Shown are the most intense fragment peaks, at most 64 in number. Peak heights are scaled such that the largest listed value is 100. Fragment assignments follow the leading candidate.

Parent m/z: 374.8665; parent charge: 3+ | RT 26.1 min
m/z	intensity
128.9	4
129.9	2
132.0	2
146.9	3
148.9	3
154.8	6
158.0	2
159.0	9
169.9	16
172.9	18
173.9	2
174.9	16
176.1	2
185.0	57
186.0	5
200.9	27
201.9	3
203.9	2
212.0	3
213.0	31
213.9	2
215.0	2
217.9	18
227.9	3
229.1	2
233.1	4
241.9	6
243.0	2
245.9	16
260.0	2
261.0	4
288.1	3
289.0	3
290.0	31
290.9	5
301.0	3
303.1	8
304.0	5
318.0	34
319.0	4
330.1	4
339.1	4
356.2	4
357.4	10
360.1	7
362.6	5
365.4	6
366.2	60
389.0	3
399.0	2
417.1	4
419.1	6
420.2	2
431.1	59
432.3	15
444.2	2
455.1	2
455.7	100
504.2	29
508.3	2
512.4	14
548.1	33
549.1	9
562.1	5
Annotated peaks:
185.0: a2
213.0: b2
303.1: y2
455.7: y7++
512.4: y8++
562.1: b5
Proposed peptide: VIADYEERK 99%
Modifications: none; Chemical formula: C49H79N13O17; Theoretical neutral mass: 1121.5717 Da; Share of listed intensity explained: 28%; Cleavages seen: 4 of 8; From protein: Glycine--tRNA ligase beta subunit (glyS, P67031); Protein positions: 215-223; Taxon: Escherichia coli; Observed mass: 1121.578 Da

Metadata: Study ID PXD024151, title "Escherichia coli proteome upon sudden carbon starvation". Sample organism: Escherichia coli. Conditions of this sample: material: cells. Protease for the digest: trypsin. MS/MS on LTQ Orbitrap Elite, fragmentation by CID. MS2 resolution: low (0.5 m/z tolerance).